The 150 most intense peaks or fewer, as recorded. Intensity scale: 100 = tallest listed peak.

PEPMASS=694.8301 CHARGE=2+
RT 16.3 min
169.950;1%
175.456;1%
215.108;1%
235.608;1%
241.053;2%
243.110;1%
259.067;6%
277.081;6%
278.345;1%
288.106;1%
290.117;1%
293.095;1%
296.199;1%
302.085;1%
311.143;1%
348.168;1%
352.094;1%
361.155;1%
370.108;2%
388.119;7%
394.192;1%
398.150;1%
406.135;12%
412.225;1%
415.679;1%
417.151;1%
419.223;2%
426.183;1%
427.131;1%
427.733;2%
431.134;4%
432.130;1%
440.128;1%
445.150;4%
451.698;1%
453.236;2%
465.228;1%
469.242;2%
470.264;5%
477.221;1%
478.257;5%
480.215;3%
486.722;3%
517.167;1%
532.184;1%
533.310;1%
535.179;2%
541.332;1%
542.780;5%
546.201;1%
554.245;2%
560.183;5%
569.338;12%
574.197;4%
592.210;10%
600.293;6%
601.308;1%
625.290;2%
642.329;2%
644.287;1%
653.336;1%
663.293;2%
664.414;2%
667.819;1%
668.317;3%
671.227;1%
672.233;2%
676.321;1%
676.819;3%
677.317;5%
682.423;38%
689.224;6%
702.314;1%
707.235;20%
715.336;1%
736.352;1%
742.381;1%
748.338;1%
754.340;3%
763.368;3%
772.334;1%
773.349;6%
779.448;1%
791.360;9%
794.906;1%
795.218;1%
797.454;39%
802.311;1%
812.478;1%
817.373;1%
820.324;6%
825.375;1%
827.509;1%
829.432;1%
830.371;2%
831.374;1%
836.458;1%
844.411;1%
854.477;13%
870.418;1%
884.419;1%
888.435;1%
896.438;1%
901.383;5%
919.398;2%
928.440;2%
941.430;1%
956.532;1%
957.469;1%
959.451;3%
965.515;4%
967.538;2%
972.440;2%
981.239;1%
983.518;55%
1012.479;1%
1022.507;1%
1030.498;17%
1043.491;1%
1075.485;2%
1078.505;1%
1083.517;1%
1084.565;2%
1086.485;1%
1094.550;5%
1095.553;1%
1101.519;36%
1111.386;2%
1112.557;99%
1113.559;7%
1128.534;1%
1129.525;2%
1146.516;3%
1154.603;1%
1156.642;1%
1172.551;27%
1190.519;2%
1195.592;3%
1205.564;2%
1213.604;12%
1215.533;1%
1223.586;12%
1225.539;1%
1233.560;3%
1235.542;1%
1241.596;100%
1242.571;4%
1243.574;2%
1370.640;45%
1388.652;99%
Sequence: [+42.0106]-LSARVLDGEEEE
Estimated probability: 85%
Modified residues: acetylation on the N-terminus; Elemental formula: C57H93N15O25; Calculated monoisotopic mass: 1387.6467 Da; Mass error: -0.8 ppm; Bonds covered: 11 of 11; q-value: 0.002; Protein match: Lupus La protein (ssb-1, O01806); Protein's organism: Caenorhabditis elegans; Order taken from the database: none
Annotation: 419.223 = b8-NH3^2; 427.733 = b8^2; 453.236 = b4-NH3; 470.264 = b4; 517.167 = y4-H2O; 535.179 = y4; 569.338 = b5; 574.197 = y5-H2O; 592.210 = y5; 664.414 = b6-H2O; 682.423 = b6; 689.224 = y6-H2O; 707.235 = y6; 779.448 = b7-H2O; 797.454 = b7; 802.311 = y7-H2O; 820.324 = y7; 836.458 = b8-H2O; 854.477 = b8; 901.383 = y8-H2O; 919.398 = y8; 965.515 = b9-H2O; 983.518 = b9; 1075.485 = y9; 1084.565 = a10; 1094.550 = b10-H2O; 1095.553 = b10-H2O 13C; 1112.557 = b10; 1113.559 = b10 13C; 1128.534 = y10-H2O; 1146.516 = y10; 1213.604 = a11; 1215.533 = y11-H2O; 1223.586 = b11-H2O; 1233.560 = y11; 1241.596 = b11; 1388.652 = precursor

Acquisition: The sample was sourced from Caenorhabditis elegans. The protein sample was treated with Glu-C for digestion.